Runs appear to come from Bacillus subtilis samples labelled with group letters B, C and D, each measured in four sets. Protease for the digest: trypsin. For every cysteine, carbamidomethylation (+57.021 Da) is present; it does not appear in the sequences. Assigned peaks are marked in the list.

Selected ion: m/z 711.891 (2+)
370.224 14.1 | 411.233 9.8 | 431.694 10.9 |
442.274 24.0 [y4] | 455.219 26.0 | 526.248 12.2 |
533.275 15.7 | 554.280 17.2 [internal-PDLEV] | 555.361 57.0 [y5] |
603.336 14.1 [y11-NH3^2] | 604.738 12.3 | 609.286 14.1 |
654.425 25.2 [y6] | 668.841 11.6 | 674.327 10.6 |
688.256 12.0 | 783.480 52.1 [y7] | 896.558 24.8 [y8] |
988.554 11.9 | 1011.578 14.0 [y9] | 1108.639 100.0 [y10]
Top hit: SLNPDLEVLAPVR (confidence 0.50); alternatively SLNPDLEVIAPVR (confidence 0.50)
Leucine and isoleucine cannot be told apart here.
Measured neutral mass: 1421.767 Da